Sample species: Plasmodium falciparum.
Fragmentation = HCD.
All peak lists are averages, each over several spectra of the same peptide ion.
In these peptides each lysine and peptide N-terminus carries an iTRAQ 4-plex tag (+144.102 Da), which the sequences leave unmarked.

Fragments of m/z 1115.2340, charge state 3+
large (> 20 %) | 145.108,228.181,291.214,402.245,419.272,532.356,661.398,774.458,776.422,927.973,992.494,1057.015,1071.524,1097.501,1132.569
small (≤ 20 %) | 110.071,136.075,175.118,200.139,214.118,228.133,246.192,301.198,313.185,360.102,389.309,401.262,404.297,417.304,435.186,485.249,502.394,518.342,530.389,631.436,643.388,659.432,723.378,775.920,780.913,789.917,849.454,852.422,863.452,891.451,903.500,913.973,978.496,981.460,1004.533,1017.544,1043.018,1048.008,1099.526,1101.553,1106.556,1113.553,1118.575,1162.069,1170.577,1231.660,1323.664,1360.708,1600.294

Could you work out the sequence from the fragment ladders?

At charge 3+, a precursor m/z of 1115.2340 gives a neutral mass of 3342.680 Da.

y series (read from the C-terminus; start 19.018, water plus a proton):
y1 291.214: +272.196 = K(+144.10)
y2 419.272: +128.058 = Q
y3 532.356: +113.084 = L/I
y4 661.398: +129.042 = E
y5 776.422: +115.024 = D
y6 891.451: +115.029 = D
y7 1004.533: +113.082 = L/I
y8 1118.575: +114.042 = N
y9 1231.660: +113.085 = L/I
y10 1360.708: +129.048 = E
Interval from the last y ion to the full peptide (MH+): 1982.98 = a gap, left open

b series, read from the N-terminus, starting from a proton (1.007):
b1 417.304: +416.297 = K(+144.10) with the terminal +144.10
b2 530.389: +113.085 = L/I
b3 659.432: +129.043 = E
b4 774.458: +115.026 = D
b5 903.500: +129.042 = E
b6 1017.544: +114.044 = N
b7 1132.569: +115.025 = D

Given the precursor mass, the b ion at 1132.569 and the y ion at 1360.708 break bonds that are 851.42 apart: a gap, left open

Result: KLEDEND[851.42]ELNLDDELQK, incomplete where a mass is shown. L = Leu or Ile.

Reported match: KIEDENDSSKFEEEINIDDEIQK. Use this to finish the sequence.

851.42 Da is SSK[iTRAQ4plex]FEE, whose residues add up to 851.415.
Whole peptide: calculated 3342.680 Da, measured 3342.680.

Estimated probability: 99%
Fragment assignments: [(291.214, "y1"), (774.458, "b4"), (419.272, "y2"), (402.245, "y2-NH3"), (145.108, "cleaved tag"), (776.422, "y5"), (1057.015, "b14(2+)"), (661.398, "y4"), (532.356, "y3"), (1132.569, "b7"), (992.494, "b13(2+)"), (927.973, "b12(2+)"), (891.451, "y6"), (417.304, "b1"), (401.262, "y2-H2O"), (789.917, "b10(2+)"), (659.432, "b3"), (1118.575, "y8"), (1170.577, "b16(2+)"), (530.389, "b2"), (863.452, "b11(2+)"), (643.388, "y4-H2O"), (780.913, "b10-H2O(2+)"), (1004.533, "y7"), (1113.553, "b15(2+)"), (1017.544, "b6"), (502.394, "a2"), (228.133, "internal IN"), (903.500, "b5"), (1231.660, "y9"), (1106.556, "y16(2+)"), (360.102, "internal DDE"), (200.139, "internal IN-CO"), (1101.553, "y8-NH3"), (1048.008, "b14-H2O(2+)"), (1162.069, "b16-NH3(2+)"), (1360.708, "y10"), (631.436, "a3"), (389.309, "a1")]